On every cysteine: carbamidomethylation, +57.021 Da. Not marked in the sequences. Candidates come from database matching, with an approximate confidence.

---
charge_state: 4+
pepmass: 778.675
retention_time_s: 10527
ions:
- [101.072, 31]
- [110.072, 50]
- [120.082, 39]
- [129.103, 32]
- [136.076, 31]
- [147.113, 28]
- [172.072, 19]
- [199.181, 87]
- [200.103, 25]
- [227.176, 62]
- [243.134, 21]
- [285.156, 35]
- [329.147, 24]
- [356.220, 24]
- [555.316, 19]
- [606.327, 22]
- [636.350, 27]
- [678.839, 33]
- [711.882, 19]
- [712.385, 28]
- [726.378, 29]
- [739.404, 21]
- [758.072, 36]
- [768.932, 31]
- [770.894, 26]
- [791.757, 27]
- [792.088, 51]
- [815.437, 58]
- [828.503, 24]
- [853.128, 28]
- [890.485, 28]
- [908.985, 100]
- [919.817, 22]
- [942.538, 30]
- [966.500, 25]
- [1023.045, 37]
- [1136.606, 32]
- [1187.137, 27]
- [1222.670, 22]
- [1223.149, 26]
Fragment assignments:
908.985  y16²⁺
606.327  y16³⁺
966.500  y17²⁺ +D
1023.045  y18²⁺ +I
1136.606  y21²⁺ +GGI
758.072  y21³⁺
1187.137  y22²⁺ +T
791.757  y22³⁺
815.437  y23³⁺ +A
853.128  y24³⁺ +I
227.176  b2 +LL
356.220  b3 +E
555.316  b5 +AQ
199.181  a2
200.103  internal-AQ
243.134  internal-LE
329.147  internal-EAQ
101.072  imm Q
110.072  imm H
136.076  imm Y
792.088  y22³⁺ iso1
Putative peptide: LLEAQIATGGIIDPVHSHRVPVDVAYQRG
How sure: 90%
Formula: C138H223N41O41 | Theoretical neutral mass: 3110.6625 Da | Matched intensity: 61% | Bonds covered: 9 of 28 | Protein match: Plectin (PLEC, Q15149) | Location: 3601-3629 | Taxon: Homo sapiens | Measured neutral mass: 3110.671 Da | Stretches of unproven order: A4-Q5, G9-I11, P14-G29

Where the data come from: The sample was prepared from Homo sapiens. Sample conditions: material: cells; extract: HLA class I bound peptides (immunoprecipitation); fraction: SCX fraction 3. Fragmentation was carried out by HCD.